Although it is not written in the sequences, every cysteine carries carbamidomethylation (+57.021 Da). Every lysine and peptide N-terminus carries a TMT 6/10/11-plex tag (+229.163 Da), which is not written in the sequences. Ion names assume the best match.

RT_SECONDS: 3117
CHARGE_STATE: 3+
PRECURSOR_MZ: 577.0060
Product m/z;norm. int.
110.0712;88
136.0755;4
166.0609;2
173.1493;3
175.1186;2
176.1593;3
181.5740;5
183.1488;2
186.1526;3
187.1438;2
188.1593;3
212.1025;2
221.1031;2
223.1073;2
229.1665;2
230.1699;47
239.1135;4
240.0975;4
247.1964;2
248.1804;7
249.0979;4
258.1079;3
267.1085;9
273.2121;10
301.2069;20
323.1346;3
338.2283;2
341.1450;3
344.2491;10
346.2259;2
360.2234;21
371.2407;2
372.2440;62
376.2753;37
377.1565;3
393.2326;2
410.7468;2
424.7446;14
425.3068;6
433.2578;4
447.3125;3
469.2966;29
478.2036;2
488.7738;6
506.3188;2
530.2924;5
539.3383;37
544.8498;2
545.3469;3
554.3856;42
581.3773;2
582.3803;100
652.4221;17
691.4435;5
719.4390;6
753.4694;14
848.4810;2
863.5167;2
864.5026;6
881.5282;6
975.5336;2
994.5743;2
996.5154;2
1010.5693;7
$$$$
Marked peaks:
376.2753: y(1)
539.3383: y(2)
652.4221: y(3)
753.4694: y(4)
881.5282: y(5)
1010.5693: y(6)
301.2069: b(1)
372.2440: b(2)
469.2966: b(3)
582.3803: b(4)
719.4390: b(5)
360.2234: b(5)²⁺
848.4810: b(6)
424.7446: b(6)²⁺
488.7738: b(7)²⁺
863.5167: y(5)-H2O
864.5026: y(5)-NH3
530.2924: b(8)-H2O²⁺
273.2121: a(1)
344.2491: a(2)
554.3856: a(4)
691.4435: a(5)
239.1135: int HE-CO
240.0975: int EQ-H2O
249.0979: int HE-H2O
258.1079: int EQ
267.1085: int HE
110.0712: Imm-H
136.0755: Imm-Y
230.1699: whole tag
Candidate peptides:
  AAPIHEQTLYK	near certain, 99%
Mass error: -0.8 ppm; Share of listed intensity explained: 87%; Cleavages seen: 10 of 10; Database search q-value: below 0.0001; Source protein: Large ribosomal subunit protein mL37 (Mrpl37, Q921S7); Location: 90-100; Organism: Mus musculus; Neutral mass: 1727.996 Da; Order taken from the database: none

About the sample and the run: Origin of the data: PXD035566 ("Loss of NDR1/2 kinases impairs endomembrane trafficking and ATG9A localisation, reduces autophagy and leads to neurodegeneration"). The biological source of the sample is Mus musculus. Sample conditions: strain: C57BL/6J background; material: hippocampus; time: postnatal day 20; extract: total proteome (phospho-enrichment flow-through), high-pH reversed-phase fraction; tmt mix: 5 control and 5 Ndr1/2 double knockout hippocampi; fraction: high-pH fraction 4. The digesting enzyme was trypsin. Instrument: Orbitrap Eclipse; fragmentation: HCD.